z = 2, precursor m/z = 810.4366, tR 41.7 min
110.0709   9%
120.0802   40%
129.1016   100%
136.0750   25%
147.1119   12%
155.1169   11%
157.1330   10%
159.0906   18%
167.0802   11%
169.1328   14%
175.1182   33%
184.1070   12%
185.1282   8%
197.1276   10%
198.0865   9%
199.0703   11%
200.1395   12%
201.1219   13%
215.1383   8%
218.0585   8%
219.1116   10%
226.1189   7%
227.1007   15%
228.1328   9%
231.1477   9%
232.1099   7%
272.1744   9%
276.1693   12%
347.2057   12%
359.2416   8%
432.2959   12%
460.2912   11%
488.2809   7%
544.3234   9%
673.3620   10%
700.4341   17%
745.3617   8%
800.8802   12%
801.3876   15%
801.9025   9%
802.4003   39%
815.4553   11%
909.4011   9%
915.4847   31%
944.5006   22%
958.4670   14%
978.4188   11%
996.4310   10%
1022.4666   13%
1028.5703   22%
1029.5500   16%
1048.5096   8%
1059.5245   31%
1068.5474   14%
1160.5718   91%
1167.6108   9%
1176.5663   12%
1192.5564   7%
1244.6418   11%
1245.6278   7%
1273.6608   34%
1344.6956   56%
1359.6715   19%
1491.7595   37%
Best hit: KFAITDEDVIELAR
Est. probability: 0.99
Next best: none in contention
Modifications: none; Calculated mass: 1618.8566 Da; Mass error: +1.2 ppm; Share of listed intensity explained: 39%; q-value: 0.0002; Neutral mass: 1618.859 Da
Annotated peaks: {"120.0802": "imm. F", "175.1182": "y1", "276.1693": "b2", "347.2057": "b3", "359.2416": "y3", "432.2959": "a4", "460.2912": "b4", "488.2809": "y4", "700.4341": "y6", "815.4553": "y7", "944.5006": "y8", "1059.5245": "y9", "1160.5718": "y10", "1273.6608": "y11", "1344.6956": "y12", "1491.7595": "y13"}
Probably co-isolated: QMDSELIEELQQR [z=2] - y5 673.3620, y6 802.4003, y7 915.4847, y8 1028.5703, y10 1244.6418, y11 1359.6715

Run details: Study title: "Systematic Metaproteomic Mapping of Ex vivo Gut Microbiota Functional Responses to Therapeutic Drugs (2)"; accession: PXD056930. Recorded for this sample: organism: human gut metagenome; material: feces (ex vivo cultured gut microbiota). Digestion protease: trypsin. Instrument: Orbitrap Exploris 480, HCD.